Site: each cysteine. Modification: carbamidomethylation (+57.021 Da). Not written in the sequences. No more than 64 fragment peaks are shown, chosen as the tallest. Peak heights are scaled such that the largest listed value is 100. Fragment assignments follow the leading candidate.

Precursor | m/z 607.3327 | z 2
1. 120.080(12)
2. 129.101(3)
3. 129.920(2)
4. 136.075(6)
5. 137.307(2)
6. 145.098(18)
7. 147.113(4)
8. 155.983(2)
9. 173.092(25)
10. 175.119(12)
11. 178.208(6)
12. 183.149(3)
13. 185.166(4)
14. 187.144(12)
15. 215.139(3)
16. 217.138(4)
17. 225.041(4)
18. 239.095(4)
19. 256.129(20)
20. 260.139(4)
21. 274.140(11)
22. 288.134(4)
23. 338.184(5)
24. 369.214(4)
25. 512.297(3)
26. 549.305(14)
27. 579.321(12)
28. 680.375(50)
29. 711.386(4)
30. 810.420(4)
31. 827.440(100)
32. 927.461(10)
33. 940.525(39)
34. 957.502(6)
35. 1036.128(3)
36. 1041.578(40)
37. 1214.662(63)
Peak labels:
827.440	y6
680.375	y5
1041.578	y8
940.525	y7
173.092	b2
256.129	b3-H2O
145.098	a2
175.119	y1
187.144	int(TL-CO)
120.080	F immonium
579.321	y4
274.140	b3
136.075	Y immonium
338.184	y2
810.420	y6-NH3
369.214	b4-H2O
215.139	int(TL)
Rank 1: TATLFTQLYR, confident
Modified residues: none | Theoretical neutral mass: 1212.6503 Da | Precursor error: +0.5 ppm | Matched intensity: 71% | Observed mass: 1212.651 Da

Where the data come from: Species listed for the study: Spodoptera frugiperda and Trichoplusia ni. Sample conditions: strain: High Five; material: cells; extract: tryptic peptides, high pH reversed-phase prefractionated; method: MaxQuant Andromeda peak list, HCD FTMS. Digested with trypsin. Fragment peaks have been charge-reduced to 1+ wherever their charge could be determined.